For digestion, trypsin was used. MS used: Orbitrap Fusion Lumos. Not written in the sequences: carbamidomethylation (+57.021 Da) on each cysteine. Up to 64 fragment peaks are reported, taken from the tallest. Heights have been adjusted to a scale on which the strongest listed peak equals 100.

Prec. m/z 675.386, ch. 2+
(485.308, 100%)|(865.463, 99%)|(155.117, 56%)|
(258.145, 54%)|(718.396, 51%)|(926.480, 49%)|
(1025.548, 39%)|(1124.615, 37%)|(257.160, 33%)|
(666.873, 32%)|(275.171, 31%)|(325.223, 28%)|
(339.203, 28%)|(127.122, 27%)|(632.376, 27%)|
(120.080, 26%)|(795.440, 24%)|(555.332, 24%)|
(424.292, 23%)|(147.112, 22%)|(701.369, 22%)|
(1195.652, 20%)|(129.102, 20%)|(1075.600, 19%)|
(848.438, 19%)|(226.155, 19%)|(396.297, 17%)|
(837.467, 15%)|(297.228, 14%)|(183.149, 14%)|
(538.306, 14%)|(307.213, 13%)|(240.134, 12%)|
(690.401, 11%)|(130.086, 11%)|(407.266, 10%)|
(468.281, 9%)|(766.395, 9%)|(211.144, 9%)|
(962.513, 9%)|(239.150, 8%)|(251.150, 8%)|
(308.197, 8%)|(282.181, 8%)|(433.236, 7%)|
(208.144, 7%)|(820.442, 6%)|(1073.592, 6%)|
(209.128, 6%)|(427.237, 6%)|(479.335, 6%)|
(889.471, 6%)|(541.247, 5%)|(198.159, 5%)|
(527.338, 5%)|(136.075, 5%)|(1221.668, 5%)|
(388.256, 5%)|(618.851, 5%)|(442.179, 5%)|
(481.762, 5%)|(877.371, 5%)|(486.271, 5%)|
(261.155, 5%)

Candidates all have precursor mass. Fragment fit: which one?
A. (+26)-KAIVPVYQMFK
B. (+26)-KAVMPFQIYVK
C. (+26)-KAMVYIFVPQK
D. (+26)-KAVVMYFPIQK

D.

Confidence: 90%
Peaks accounted for:
| m/z | ion |
|---|---|
| 120.08 | F immonium |
| 127.12 | a1 |
| 129.10 | y1-H2O |
| 130.09 | y1-NH3 |
| 136.08 | Y immonium |
| 147.11 | y1 |
| 155.12 | b1 |
| 183.15 | int PI-CO |
| 198.16 | a2 |
| 208.14 | b2-H2O |
| 209.13 | b2-NH3 |
| 211.14 | int PI |
| 226.16 | b2 |
| 257.16 | y2-H2O |
| 258.15 | y2-NH3 |
| 275.17 | y2 |
| 297.23 | a3 |
| 307.21 | b3-H2O |
| 308.20 | b3-NH3 |
| 325.22 | b3 |
| 339.20 | int PIQ |
| 388.26 | y3 |
| 396.30 | a4 |
| 407.27 | b4-NH3 |
| 424.29 | b4 |
| 433.24 | b7++ |
| 442.18 | int MYF |
| 468.28 | y4-NH3 |
| 481.76 | b8++ |
| 485.31 | y4 |
| 486.27 | int FPIQ |
| 527.34 | a5 |
| 538.31 | b9++ |
| 541.25 | int VMYF |
| 555.33 | b5 |
| 632.38 | y5 |
| 666.87 | prec-NH3++ |
| 690.40 | a6 |
| 701.37 | b6-NH3 |
| 718.40 | b6 |
| 795.44 | y6 |
| 837.47 | a7 |
| 848.44 | b7-NH3 |
| 865.46 | b7 |
| 926.48 | y7 |
| 962.51 | b8 |
| 1025.55 | y8 |
| 1075.60 | b9 |
| 1124.62 | y9 |
| 1195.65 | y10 |